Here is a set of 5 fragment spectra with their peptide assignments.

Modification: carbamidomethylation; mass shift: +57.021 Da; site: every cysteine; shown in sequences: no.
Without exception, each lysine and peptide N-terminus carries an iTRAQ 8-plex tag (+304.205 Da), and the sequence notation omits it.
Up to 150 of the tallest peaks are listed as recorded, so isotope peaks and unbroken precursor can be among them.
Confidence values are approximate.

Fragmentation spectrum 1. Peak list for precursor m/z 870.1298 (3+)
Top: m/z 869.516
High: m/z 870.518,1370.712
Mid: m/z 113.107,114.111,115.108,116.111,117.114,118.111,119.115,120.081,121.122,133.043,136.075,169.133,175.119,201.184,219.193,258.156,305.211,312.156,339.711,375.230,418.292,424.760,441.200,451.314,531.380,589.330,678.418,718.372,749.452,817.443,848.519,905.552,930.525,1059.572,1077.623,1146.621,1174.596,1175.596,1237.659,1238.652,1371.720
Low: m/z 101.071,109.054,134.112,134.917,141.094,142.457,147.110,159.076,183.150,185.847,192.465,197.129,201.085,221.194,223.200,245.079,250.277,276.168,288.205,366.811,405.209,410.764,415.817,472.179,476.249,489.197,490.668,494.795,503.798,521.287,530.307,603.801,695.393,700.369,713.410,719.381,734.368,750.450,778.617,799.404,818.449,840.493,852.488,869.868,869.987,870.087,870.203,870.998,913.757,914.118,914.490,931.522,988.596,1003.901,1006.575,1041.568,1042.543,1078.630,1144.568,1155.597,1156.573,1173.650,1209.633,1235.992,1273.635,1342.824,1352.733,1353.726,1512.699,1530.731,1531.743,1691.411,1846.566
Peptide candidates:
1. LLM[Oxidation]AVGTACPVDELVEIAETR with an M+1 precursor, 99%
Matched intensity: 53%
Cleavages seen: 19 of 20
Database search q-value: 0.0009
Source protein: Clathrin heavy chain (CHC, B7G4Y3)
Location: 819-839
Organism: Phaeodactylum tricornutum
Residues whose order the peaks leave open: P10-V11
Peak identities: 113.107 is reporter; 114.111 is reporter; 115.108 is reporter; 116.111 is reporter; 117.114 is reporter; 118.111 is reporter; 119.115 is reporter; 121.122 is reporter; 133.043 is Imm-C(cam); 159.076 is internal GT; 169.133 is internal PV-CO; 175.119 is y1; 197.129 is internal PV; 201.085 is internal AE; 245.079 is internal DE; 258.156 is y2-H2O; 276.168 is y2; 305.211 is cleaved tag; 312.156 is internal PVD; 405.209 is y3; 418.292 is b1; 441.200 is internal PVDE; 476.249 is y4; 521.287 is y9-H2O++; 531.380 is b2; 589.330 is y5; 678.418 is b3; 700.369 is y6-H2O; 718.372 is y6; 719.381 is y6 isotope; 749.452 is b4; 750.450 is b4 isotope; 817.443 is y7; 818.449 is y7 isotope; 848.519 is b5; 905.552 is b6; 930.525 is y8; 931.522 is y8 isotope; 988.596 is b7-H2O; 1006.575 is b7; 1041.568 is y9-H2O; 1042.543 is y9-NH3; 1059.572 is y9; 1077.623 is b8; 1078.630 is b8 isotope; 1156.573 is y10-H2O; 1174.596 is y10; 1175.596 is y10 isotope; 1237.659 is b9; 1238.652 is b9 isotope; 1370.712 is y12; 1371.720 is y12 isotope; 1530.731 is y13; 1531.743 is y13 isotope

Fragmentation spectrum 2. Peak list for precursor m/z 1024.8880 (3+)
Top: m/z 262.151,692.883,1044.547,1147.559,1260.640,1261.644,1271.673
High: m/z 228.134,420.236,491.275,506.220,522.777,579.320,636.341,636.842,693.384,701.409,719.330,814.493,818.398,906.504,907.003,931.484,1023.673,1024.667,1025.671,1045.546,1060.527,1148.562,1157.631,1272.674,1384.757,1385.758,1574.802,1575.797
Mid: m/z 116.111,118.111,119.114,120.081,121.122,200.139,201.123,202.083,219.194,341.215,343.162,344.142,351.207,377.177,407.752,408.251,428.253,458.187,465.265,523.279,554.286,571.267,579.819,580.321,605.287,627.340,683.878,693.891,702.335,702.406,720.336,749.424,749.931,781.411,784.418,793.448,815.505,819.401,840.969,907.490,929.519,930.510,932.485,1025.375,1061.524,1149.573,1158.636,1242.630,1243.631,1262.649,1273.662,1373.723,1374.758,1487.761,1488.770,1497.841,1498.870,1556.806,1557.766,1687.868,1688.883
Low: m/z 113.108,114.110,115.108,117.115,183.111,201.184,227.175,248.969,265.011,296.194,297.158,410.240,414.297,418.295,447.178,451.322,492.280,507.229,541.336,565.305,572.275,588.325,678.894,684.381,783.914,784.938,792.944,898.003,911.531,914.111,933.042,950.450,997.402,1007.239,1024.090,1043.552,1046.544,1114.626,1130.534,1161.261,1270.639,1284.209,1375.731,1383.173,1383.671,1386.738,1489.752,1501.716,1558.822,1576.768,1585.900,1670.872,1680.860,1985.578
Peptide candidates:
1. DAPLLDDLNILSNILSEIVNVEDSR with an M+1 precursor, 99%
Matched intensity: 65%
Cleavages seen: 23 of 24
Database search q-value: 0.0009
Residues whose order the peaks leave open: S24-R25
Peak identities: 113.108 is reporter; 114.110 is reporter; 115.108 is reporter; 116.111 is reporter; 117.115 is reporter; 118.111 is reporter; 119.114 is reporter; 121.122 is reporter; 183.111 is internal LS-H2O; 200.139 is internal LN-CO; 201.123 is internal LS; 202.083 is internal SN; 227.175 is internal LL; 228.134 is internal LN; 262.151 is y2; 341.215 is internal LNI; 343.162 is internal DLN; 344.142 is internal LDD; 377.177 is y3; 420.236 is b1; 458.187 is internal DDLN; 491.275 is b2; 492.280 is b2 isotope; 506.220 is y4; 588.325 is b3; 605.287 is y5; 701.409 is b4; 702.406 is b4 isotope; 719.330 is y6; 720.336 is y6 isotope; 814.493 is b5; 818.398 is y7; 819.401 is y7 isotope; 929.519 is b6; 931.484 is y8; 932.485 is y8 isotope; 1044.547 is b7; 1045.546 is b7 isotope; 1046.544 is b7 2nd isotope; 1060.527 is y9; 1061.524 is y9 isotope; 1130.534 is y10-NH3; 1147.559 is y10; 1148.562 is y10 isotope; 1149.573 is y10 2nd isotope; 1157.631 is b8; 1158.636 is b8 isotope; 1242.630 is y11-H2O; 1243.631 is y11-H2O isotope; 1260.640 is y11; 1261.644 is y11 isotope; 1262.649 is y11 2nd isotope; 1271.673 is b9; 1272.674 is b9 isotope; 1373.723 is y12; 1384.757 is b10; 1385.758 is b10 isotope; 1487.761 is y13; 1488.770 is y13 isotope; 1497.841 is b11; 1556.806 is y14-H2O; 1557.766 is y14-NH3; 1574.802 is y14; 1575.797 is y14 isotope; 1670.872 is y15-NH3; 1687.868 is y15; 1688.883 is y15 isotope

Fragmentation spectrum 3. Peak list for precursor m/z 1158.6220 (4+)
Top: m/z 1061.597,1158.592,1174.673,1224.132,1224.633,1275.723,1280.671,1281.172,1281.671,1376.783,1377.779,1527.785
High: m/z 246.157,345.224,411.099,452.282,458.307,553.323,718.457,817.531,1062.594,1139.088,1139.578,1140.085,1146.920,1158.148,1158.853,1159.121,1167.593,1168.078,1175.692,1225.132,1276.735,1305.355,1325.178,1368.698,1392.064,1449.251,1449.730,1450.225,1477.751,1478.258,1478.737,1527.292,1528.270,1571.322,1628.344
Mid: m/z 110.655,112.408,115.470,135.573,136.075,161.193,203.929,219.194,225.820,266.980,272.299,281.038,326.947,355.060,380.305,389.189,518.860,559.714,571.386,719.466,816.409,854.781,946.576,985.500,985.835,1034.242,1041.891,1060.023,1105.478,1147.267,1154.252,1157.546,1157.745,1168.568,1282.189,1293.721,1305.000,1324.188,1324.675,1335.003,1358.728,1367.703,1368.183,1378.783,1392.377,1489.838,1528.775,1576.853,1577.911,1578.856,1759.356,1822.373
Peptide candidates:
1. FTPM[Oxidation]FEGLDEEIDKGIISSYGVSITTLDEVFLLVAR with an M+2 precursor, 95%
Matched intensity: 55%
Cleavages seen: 23 of 35
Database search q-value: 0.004
Source protein: Uncharacterized protein (PTTT1_LOCUS16745, A0A8J9SJL1)
Location: 103-138
Organism: Phaeodactylum tricornutum
Residues whose order the peaks leave open: P3-K14, A35-R36
Peak identities: 136.075 is Imm-Y; 246.157 is y2; 345.224 is y3; 452.282 is b1; 458.307 is y4; 553.323 is b2; 571.386 is y5; 718.457 is y6; 719.466 is y6 isotope; 817.531 is y7; 946.576 is y8; 1061.597 is y9; 1062.594 is y9 isotope; 1139.088 is b14++; 1167.593 is b15++; 1174.673 is y10; 1224.132 is b16++; 1224.633 is b16++ isotope; 1225.132 is b16++ 2nd isotope; 1275.723 is y11; 1276.735 is y11 isotope; 1280.671 is b17++; 1281.172 is b17++ isotope; 1281.671 is b17++ 2nd isotope; 1324.188 is b18++; 1358.728 is b19-H2O++; 1367.703 is b19++; 1376.783 is y12; 1377.779 is y12 isotope; 1378.783 is y12 2nd isotope; 1449.251 is b20++; 1477.751 is b21++; 1478.258 is b21++ isotope; 1489.838 is y13; 1527.292 is b22++; 1527.785 is b22++ isotope

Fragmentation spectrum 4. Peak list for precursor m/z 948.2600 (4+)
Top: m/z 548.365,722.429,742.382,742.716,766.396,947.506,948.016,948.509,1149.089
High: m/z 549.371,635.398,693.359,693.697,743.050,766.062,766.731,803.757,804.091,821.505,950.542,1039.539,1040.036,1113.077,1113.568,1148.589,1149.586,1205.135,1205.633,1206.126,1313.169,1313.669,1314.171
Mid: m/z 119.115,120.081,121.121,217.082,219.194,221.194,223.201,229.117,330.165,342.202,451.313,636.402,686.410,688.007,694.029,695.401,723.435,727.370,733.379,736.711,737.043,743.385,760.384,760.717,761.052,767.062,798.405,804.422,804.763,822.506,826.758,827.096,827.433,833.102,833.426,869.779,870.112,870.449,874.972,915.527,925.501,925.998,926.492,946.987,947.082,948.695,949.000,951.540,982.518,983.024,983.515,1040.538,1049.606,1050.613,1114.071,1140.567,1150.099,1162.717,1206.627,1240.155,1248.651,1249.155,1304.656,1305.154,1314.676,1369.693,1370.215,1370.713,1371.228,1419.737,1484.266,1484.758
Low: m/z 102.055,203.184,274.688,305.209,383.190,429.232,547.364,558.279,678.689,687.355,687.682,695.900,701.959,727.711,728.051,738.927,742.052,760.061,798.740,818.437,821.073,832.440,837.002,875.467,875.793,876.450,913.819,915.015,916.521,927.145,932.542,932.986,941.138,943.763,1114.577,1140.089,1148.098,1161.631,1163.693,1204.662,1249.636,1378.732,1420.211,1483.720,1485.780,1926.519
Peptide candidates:
1. FEKVNYSGTNTNNFALSELVEVSSPK with an M+3 precursor, 99%
Matched intensity: 51%
Cleavages seen: 18 of 25
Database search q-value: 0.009
Source protein: Photosystem I reaction center subunit IV (psaE, A0T0F3)
Location: 40-65
Organism: Phaeodactylum tricornutum
Residues whose order the peaks leave open: F1-Y6, G8-N10
Peak identities: 102.055 is Imm-E; 119.115 is reporter; 121.121 is reporter; 217.082 is internal SE; 229.117 is internal VE; 274.688 is y2++; 305.209 is cleaved tag; 330.165 is internal LSE; 342.202 is internal ELV; 429.232 is internal SELV; 451.313 is y1; 548.365 is y2; 549.371 is y2 isotope; 635.398 is y3; 636.402 is y3 isotope; 686.410 is b6-H2O++; 695.401 is b6++; 695.900 is b6++ isotope; 722.429 is y4; 723.435 is y4 isotope; 738.927 is b7++; 821.505 is y5; 822.506 is y5 isotope; 874.972 is b10++; 875.467 is b10++ isotope; 925.501 is b11++; 925.998 is b11++ isotope; 926.492 is b11++ 2nd isotope; 932.542 is y6-H2O; 947.506 is precursor++++; 950.542 is y6; 951.540 is y6 isotope; 982.518 is b12++; 983.024 is b12++ isotope; 1039.539 is b13++; 1040.036 is b13++ isotope; 1040.538 is b13++ 2nd isotope; 1049.606 is y7; 1050.613 is y7 isotope; 1113.077 is b14++; 1148.589 is b15++; 1149.089 is b15++ isotope; 1149.586 is b15++ 2nd isotope; 1162.717 is y8; 1205.135 is b16++; 1205.633 is b16++ isotope; 1206.126 is b16++ 2nd isotope; 1206.627 is b16++ 3rd isotope; 1240.155 is b17-NH3++; 1248.651 is b17++; 1249.155 is b17++ isotope; 1304.656 is b18-NH3++; 1305.154 is b18-NH3++ isotope; 1313.169 is b18++; 1313.669 is b18++ isotope; 1314.171 is b18++ 2nd isotope; 1314.676 is b18++ 3rd isotope; 1369.693 is b19++; 1378.732 is y23-H2O++

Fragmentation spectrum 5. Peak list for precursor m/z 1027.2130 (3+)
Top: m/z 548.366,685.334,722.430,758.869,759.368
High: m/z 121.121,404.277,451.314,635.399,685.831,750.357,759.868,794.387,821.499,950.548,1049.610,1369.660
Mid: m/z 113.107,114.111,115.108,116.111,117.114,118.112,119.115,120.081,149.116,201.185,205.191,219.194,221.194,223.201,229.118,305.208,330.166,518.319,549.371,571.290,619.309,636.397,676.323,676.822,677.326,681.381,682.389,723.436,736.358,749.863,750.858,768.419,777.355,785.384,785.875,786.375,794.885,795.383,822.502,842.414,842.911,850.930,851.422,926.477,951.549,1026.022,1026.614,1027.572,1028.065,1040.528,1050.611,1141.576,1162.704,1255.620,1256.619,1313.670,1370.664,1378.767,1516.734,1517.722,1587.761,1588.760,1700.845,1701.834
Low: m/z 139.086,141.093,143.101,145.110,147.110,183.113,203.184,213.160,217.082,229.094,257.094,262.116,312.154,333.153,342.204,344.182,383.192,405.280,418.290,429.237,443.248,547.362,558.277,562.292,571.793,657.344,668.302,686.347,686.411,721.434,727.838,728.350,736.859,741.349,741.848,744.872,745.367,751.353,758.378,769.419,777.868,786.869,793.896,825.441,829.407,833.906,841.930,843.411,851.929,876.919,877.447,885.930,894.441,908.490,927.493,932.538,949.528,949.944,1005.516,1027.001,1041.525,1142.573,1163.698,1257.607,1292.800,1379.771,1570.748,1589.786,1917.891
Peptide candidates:
1. VNYSGTNTNNFALSELVEVSSPK with an M+1 precursor, 99%
Matched intensity: 51%
Cleavages seen: 21 of 22
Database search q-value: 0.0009
Source protein: Photosystem I reaction center subunit IV (psaE, A0T0F3)
Location: 43-65
Organism: Phaeodactylum tricornutum
Residues whose order the peaks leave open: S14-E15
Peak identities: 113.107 is reporter; 114.111 is reporter; 115.108 is reporter; 116.111 is reporter; 117.114 is reporter; 118.112 is reporter; 119.115 is reporter; 121.121 is reporter; 213.160 is internal LV; 217.082 is internal SE; 229.094 is internal NN; 229.118 is internal VE; 262.116 is internal NF; 312.154 is internal LSE-H2O; 330.166 is internal LSE; 333.153 is internal NFA; 404.277 is b1; 405.280 is b1 isotope; 443.248 is internal LSEL; 451.314 is y1; 518.319 is b2; 548.366 is y2; 549.371 is y2 isotope; 635.399 is y3; 636.397 is y3 isotope; 681.381 is b3; 682.389 is b3 isotope; 722.430 is y4; 723.436 is y4 isotope; 768.419 is b4; 769.419 is b4 isotope; 821.499 is y5; 822.502 is y5 isotope; 825.441 is b5; 908.490 is b6-H2O; 926.477 is b6; 932.538 is y6-H2O; 950.548 is y6; 951.549 is y6 isotope; 1040.528 is b7; 1041.525 is b7 isotope; 1049.610 is y7; 1050.611 is y7 isotope; 1141.576 is b8; 1142.573 is b8 isotope; 1162.704 is y8; 1163.698 is y8 isotope; 1255.620 is b9; 1256.619 is b9 isotope; 1369.660 is b10; 1370.664 is b10 isotope; 1378.767 is y10; 1379.771 is y10 isotope; 1516.734 is b11; 1570.748 is b12-NH3; 1587.761 is b12; 1588.760 is b12 isotope; 1700.845 is b13; 1701.834 is b13 isotope

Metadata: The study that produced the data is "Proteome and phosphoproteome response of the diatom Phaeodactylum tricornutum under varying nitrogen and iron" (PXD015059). Origin (species): Phaeodactylum tricornutum. Peptides were produced with trypsin as the protease. MS instrument: LTQ Orbitrap Velos.